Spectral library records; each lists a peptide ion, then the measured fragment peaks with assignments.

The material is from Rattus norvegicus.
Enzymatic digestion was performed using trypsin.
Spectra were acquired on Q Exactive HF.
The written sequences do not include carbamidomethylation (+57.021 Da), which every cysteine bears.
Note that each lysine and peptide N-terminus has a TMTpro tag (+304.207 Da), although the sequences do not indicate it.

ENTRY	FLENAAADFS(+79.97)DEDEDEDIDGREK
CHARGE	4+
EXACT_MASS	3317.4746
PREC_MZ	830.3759
Ion m/z,Relative intensity,assignment
110.071,35,
115.086,39,internal AA-CO
120.081,421,imm F
143.081,47,internal AA
186.087,37,internal NA
226.082,83,internal EN-H2O
230.170,58,
235.107,50,
244.092,84,internal EN
258.108,39,internal AAD
305.214,60,intact tag
332.125,52,
388.287,43,
451.319,120,y1
452.282,323,b1
565.366,510,b2
611.349,42,
636.360,40,
638.365,45,
666.414,38,a3
694.409,824,b3
748.409,34,
780.458,36,a4
790.441,40,b4-H2O
793.484,456,y4
808.451,1000,b4
851.495,59,a5
879.488,790,b5
905.505,35,
908.511,88,y5
933.498,56,b6-NH3
936.457,46,
950.525,292,b6
1021.563,109,b7
1021.596,166,y6
1136.593,172,b8
1136.622,88,y7
1247.650,45,y8-H2O
1265.664,273,y8
1352.609,49,
1380.691,230,y9
1468.639,55,
1491.721,92,y10-H2O
1509.733,333,y10
1624.760,444,y11
1735.792,141,y12-H2O
1753.802,322,y12
1781.727,46,
1868.829,179,y13
1919.837,78,
1937.851,463,y14-H3PO4
1947.833,54,
1965.846,232,
2035.831,51,y14
2066.909,84,
2084.919,527,
2094.901,35,
2181.927,141,
2199.946,367,
2252.974,111,
2270.981,273,y17-H3PO4
2333.130,70,
2342.019,86,y18-H3PO4
3317.994,43,
Conf.: 0.99

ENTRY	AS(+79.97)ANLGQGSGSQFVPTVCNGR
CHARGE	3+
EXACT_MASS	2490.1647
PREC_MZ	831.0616
Ion m/z,Relative intensity,assignment
110.071,18,
120.081,36,imm F
145.061,17,internal GS
171.113,19,internal LG
175.119,22,y1
181.097,18,internal PT-H2O
186.087,22,internal AN
199.107,20,internal PT
216.097,25,internal SQ
230.170,27,
255.108,15,
305.214,27,intact tag
346.183,18,y3
362.235,14,
363.166,13,internal SQF
376.251,36,b1
399.162,20,
433.272,40,
445.272,28,b2-H3PO4
451.319,30,
489.185,17,y4-NH3
506.213,72,y4
516.309,52,b3-H3PO4
534.320,120,
630.352,130,b4-H3PO4
674.415,16,
698.414,38,
702.410,82,
706.329,62,y6
715.440,25,
728.328,125,b4
743.436,116,b5-H3PO4
783.431,26,
785.372,23,y7-H2O
786.357,55,y7-NH3
800.456,92,b6-H3PO4
803.381,1000,y7
803.454,71,
813.415,31,a5
841.413,125,b5
898.434,62,b6
900.520,17,
902.449,165,y8
911.488,22,
928.515,83,b7-H3PO4
985.536,66,b8-H3PO4
1026.492,69,b7
1049.518,161,y9
1054.556,19,
1072.571,16,b9-H3PO4
1083.514,53,b8
1129.591,16,b10-H3PO4
1152.532,24,b9-H2O
1160.552,19,y10-NH3
1177.576,50,y10
1198.611,20,
1209.556,60,b10-H2O
1264.610,29,y11
1296.588,17,b11-H2O
1321.630,45,y12
1408.663,19,y13
1465.683,39,y14
1491.749,17,b13-H3PO4
1589.723,21,b13
Conf.: 0.99

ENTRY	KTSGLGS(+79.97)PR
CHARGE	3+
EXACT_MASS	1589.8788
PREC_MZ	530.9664
Ion m/z,Relative intensity,assignment
110.071,47,
112.050,36,
112.087,23,imm R-NH3
136.062,32,
152.057,30,
158.092,25,y1-NH3
167.081,19,
173.128,23,
175.119,165,y1
183.149,17,
196.108,16,
230.170,61,
254.161,17,y2-H2O
255.145,34,y2-NH3
272.171,506,y2
305.214,67,intact tag
388.287,48,
430.940,17,
451.320,63,
461.304,25,
481.802,23,
491.812,26,b4^2
504.346,22,
562.352,19,
570.380,28,
651.310,38,
690.411,20,
737.516,16,b1
756.399,34,y8-H3PO4
764.394,16,
861.445,33,
864.523,105,
882.533,76,
962.499,140,
1065.623,185,
1067.705,50,a5
1095.699,50,b5
1108.630,30,
1152.721,38,b6
1165.644,34,
1172.643,56,
1174.637,47,
1176.657,28,
1178.658,102,
1180.663,55,
1182.673,134,
1184.671,95,
1203.643,26,
1212.667,36,
1221.743,229,b7-H3PO4
1239.755,37,
1263.743,47,
1270.797,60,
1315.753,19,
1319.766,40,
1336.785,1000,
1349.781,24,
1354.797,124,
1361.773,21,
1365.781,39,
1427.919,30,
1445.929,16,
1492.908,469,
1510.919,101,
Conf.: 0.99